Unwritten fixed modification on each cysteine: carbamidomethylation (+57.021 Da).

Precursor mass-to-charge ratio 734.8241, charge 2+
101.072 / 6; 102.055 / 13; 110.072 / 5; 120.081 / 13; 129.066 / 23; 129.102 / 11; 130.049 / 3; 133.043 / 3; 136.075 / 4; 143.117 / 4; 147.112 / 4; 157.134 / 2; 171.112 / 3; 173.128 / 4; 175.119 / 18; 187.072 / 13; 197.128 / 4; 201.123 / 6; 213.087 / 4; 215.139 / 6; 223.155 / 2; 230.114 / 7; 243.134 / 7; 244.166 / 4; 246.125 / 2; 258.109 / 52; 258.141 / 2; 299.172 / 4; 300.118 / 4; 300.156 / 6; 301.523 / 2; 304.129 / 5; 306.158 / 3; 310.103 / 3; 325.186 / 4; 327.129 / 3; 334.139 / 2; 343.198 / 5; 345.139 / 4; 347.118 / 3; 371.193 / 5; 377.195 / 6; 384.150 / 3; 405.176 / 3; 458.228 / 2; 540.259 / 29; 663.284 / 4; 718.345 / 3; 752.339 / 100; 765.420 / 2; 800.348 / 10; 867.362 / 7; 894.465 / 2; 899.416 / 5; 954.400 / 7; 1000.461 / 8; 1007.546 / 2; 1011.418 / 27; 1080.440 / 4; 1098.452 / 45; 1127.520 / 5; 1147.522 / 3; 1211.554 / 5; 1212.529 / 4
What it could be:
- AGELSGSDPDYAMR, 99%
Molecular formula: C60H93N17O24S
Monoisotopic mass: 1467.6300 Da
Precursor error: +2.5 ppm
Share of listed intensity explained: 73%
Backbone bonds with an ion: 11 of 13
Precursor neutral mass: 1467.634 Da
Residues the ladder does not order: A1-G2, P9-D10
Ions assigned:
* 101.072 = a2
* 102.055 = imm E
* 129.066 = b2
* 136.075 = imm Y
* 173.128 = internal LS-CO
* 175.119 = y1
* 187.072 = internal GE
* 201.123 = internal LS
* 213.087 = internal DP
* 215.139 = internal EL-CO
* 230.114 = a3
* 243.134 = internal EL
* 258.109 = b3
* 300.118 = internal SDP
* 300.156 = internal GEL
* 306.158 = y2
* 343.198 = a4
* 347.118 = internal SGSD
* 371.193 = b4
* 377.195 = y3
* 458.228 = b5
* 540.259 = y4
* 752.339 = y6
* 867.362 = y7
* 954.400 = y8
* 1011.418 = y9
* 1080.440 = y10-H2O
* 1098.452 = y10

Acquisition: Species of origin: Dreissena rostriformis bugensis. Sample conditions: material: digestive gland. The digestion used trypsin. Instrument for these spectra: Q Exactive HF-X.